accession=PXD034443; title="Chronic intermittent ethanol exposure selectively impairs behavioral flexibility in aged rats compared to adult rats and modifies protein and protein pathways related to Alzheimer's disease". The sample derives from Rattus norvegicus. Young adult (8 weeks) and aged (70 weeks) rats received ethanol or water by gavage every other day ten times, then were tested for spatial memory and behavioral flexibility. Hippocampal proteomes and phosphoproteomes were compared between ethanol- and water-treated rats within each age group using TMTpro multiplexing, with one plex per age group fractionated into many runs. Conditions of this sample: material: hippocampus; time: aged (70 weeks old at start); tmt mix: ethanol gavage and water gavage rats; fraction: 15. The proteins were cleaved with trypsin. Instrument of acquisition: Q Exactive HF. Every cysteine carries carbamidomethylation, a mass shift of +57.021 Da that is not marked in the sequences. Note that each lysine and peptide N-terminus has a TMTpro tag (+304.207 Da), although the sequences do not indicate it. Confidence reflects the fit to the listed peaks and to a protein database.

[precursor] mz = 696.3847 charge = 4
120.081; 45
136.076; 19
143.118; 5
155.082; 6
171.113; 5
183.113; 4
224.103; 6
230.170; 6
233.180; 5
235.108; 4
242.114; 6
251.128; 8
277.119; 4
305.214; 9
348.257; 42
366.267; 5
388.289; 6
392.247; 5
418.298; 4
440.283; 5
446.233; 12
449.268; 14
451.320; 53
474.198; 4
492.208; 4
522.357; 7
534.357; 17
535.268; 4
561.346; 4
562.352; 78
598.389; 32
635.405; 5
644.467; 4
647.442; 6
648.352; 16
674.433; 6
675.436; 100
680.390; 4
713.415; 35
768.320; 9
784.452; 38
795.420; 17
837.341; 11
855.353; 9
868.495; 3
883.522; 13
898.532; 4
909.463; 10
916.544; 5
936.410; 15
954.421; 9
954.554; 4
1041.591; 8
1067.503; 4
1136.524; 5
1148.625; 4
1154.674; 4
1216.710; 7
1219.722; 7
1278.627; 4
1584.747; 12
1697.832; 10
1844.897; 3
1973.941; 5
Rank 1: SGIIPGSYSFESVLSAVADFK
How sure: firm
PTMs: only the fixed ones; Elemental formula: C116[13C]14H202N24[15N]4O38; Explained intensity: 65%; From protein: E3 ubiquitin-protein ligase (Ubr3, D4A7F0); Position in protein: 814-834; Observed mass: 2781.510 Da; Stretches of unproven order: P5-S7, Y8-V13
Identified fragments:
451.320 y1 +K
598.389 y2 +F
713.415 y3 +D
784.452 y4 +A
883.522 y5 +V
954.554 y6 +A
1041.591 y7 +S
1154.674 y8 +L
392.247 b1 +S
449.268 b2 +G
562.352 b3 +I
675.436 b4 +I
916.544 b7 +PGS
898.532 b7-H2O
1148.625 b9-H2O
534.357 a3
647.442 a4
143.118 int. GI-CO
155.082 int. PG
171.113 int. GI
224.103 int. PGS-H2O
235.108 int. SF
242.114 int. PGS
277.119 int. FE
492.208 int. PGSYS
120.081 imm F
136.076 imm Y
305.214 whole tag